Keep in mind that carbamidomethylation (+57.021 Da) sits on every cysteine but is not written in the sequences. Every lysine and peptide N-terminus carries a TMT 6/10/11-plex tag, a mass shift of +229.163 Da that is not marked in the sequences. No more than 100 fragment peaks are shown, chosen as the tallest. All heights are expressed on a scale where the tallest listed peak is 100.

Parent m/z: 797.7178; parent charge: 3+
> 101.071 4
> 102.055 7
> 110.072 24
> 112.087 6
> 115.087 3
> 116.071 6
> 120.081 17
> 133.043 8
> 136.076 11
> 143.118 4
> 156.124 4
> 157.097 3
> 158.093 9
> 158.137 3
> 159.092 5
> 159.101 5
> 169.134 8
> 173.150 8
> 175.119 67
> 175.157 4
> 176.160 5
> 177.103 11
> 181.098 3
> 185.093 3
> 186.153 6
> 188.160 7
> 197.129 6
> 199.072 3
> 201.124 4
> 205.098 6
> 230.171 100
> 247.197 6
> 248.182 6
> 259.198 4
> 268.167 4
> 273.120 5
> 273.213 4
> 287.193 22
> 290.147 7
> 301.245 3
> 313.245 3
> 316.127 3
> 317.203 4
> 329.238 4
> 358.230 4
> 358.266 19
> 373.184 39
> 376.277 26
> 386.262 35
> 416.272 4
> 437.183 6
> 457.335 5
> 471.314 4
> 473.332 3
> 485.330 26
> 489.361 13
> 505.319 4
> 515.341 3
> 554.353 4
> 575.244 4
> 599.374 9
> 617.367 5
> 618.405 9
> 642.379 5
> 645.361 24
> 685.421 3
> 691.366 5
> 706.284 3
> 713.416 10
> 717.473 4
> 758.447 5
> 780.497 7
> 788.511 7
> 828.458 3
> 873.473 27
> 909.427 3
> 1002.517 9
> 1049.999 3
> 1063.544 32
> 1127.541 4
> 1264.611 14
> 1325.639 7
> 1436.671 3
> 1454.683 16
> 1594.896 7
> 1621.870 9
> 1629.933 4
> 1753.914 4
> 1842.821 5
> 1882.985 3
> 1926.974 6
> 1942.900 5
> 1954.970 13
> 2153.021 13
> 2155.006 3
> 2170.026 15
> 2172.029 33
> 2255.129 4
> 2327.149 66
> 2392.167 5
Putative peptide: GVVCIDEFDKMSDM[+15.9949]DR
Confidence: strong
Modifications: oxidation on M14
Elemental formula: C94[13C]8H165N23[15N]2O34S3
Error: -0.3 ppm
Cleavages seen: 12 of 15
Protein match: DNA replication licensing factor MCM3 (MCM3, P25205)
Observed mass: 2390.132 Da
Labelled peaks: cleaved tag at 230.171 | y1 at 175.119 | y3-64 at 373.184 | b2 at 386.262 | y7-64 at 1063.544 | b6 at 873.473 | b3 at 485.330 | b4 at 645.361 | b1 at 287.193 | a2 at 358.266 | immonium F at 120.081 | y10-64 at 1454.683 | b9 at 1264.611 | b13 at 1954.970 | b10 at 1621.870 | b7 at 1002.517 | y1-17 at 158.093 | immonium C(cam) at 133.043 | y2 at 290.147 | immonium E at 102.055 | y9-64 at 1325.639 | immonium R-17 at 112.087 | a13 at 1926.974 | y3 at 437.183 | a3 at 457.335 | y2-17 at 273.120 | a4 at 617.367 | b5 at 758.447 | y13-64 at 1842.821 | internal DKMS at 691.366 | y7 at 1127.541 | a1 at 259.198 | y5-64 at 575.244 | y6-64 at 706.284

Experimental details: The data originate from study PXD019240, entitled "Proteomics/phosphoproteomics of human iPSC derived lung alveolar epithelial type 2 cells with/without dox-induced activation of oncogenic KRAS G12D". Species sampled: Homo sapiens. Sample details: strain: iPSC line with NKX2-1 GFP and SFTPC tdTomato reporters; material: iPSC-derived alveolar epithelial type 2 cells; genotype: doxycycline-inducible KRAS G12D in AAVS1; extract: whole proteome; tmt mix: doxycycline vs vehicle. Protease for the digest: trypsin. Acquired on Q Exactive HF-X. The peak lists were processed by MaxQuant, which moves fragments of known charge to their 1+ m/z.